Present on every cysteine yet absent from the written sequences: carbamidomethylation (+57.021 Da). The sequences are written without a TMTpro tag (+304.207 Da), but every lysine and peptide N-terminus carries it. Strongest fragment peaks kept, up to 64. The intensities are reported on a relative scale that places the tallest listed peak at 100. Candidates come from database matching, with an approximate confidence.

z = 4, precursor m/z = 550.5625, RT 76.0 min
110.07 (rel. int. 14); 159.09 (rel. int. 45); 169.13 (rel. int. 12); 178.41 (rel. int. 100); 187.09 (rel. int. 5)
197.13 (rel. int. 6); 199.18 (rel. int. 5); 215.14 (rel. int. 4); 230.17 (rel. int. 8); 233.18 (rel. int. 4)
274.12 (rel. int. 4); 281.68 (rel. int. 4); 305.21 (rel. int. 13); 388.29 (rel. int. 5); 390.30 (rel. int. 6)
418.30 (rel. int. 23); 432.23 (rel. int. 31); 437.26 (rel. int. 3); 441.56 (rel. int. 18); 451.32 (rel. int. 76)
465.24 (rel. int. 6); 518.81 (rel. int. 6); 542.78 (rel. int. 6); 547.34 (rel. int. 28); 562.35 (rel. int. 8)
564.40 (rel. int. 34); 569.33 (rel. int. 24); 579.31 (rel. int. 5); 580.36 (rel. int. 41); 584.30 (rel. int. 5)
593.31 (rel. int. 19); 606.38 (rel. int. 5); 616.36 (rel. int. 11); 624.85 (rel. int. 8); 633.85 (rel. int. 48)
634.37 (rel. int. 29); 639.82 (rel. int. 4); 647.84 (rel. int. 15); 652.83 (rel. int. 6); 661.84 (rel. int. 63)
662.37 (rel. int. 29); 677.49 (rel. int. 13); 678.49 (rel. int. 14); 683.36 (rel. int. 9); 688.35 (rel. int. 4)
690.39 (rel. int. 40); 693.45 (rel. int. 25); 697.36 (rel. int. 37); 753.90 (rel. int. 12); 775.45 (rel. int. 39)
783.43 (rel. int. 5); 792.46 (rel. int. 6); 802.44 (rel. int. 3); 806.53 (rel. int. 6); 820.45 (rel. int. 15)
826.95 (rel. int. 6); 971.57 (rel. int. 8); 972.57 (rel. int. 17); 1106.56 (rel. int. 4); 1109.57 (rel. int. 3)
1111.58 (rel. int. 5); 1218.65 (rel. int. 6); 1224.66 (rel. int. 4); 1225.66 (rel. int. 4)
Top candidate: none found

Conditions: Species: Homo sapiens. Enzymatic digestion was performed using trypsin. The instrument was Orbitrap Fusion Lumos, and the fragmentation method was HCD.